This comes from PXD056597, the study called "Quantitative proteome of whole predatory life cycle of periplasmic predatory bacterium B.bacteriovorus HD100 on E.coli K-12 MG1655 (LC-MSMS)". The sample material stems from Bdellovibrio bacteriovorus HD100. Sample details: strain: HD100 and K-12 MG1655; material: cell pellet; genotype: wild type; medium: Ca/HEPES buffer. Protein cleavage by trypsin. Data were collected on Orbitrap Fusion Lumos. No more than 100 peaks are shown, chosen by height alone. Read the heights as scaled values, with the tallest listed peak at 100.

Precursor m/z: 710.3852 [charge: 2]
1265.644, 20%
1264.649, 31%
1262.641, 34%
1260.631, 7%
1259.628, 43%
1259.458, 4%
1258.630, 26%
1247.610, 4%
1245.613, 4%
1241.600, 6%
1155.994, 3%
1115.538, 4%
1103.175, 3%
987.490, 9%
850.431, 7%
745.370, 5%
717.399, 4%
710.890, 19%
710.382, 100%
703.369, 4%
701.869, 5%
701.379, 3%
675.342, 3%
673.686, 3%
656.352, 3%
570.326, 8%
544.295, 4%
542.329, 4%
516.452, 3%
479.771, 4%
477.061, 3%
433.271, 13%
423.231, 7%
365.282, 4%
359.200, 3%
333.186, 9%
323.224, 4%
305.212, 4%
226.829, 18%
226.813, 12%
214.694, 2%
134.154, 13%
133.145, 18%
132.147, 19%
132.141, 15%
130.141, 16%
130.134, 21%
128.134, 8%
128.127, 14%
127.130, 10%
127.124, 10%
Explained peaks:
y3+ +SAR	333.186
y6+ +QIE	703.369
y7+ +F	850.431
y8+ +H	987.490
b1+ +[+304.2071]-Q	433.271
b2+ +H	570.326
b3+ +F	717.399
b4++ +Q	423.231
b5++ +I	479.771
b6++ +E	544.295
a2+	542.329
parent-H2O++	701.379
parent-NH3++	701.869
parent++	710.382
whole tag	305.212
reporter ion	127.124
reporter ion	127.130
reporter ion	128.127
reporter ion	128.134
reporter ion	130.134
reporter ion	130.141
reporter ion	132.141
reporter ion	132.147
reporter ion	133.145
reporter ion	134.154
Shortlist:
1) [+304.2071]-QHFQIESAR	99%
Modifications: a TMTpro tag on the N-terminus
Formula: C56[13C]7H99N17[15N]2O18
Calculated monoisotopic mass: 1418.7591 Da
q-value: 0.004
Source protein: 6-carboxy-5,6,7,8-tetrahydropterin synthase (ygcM, Q6MLY9)
Observed mass: 1418.756 Da
Order not shown by the fragments: S7-R9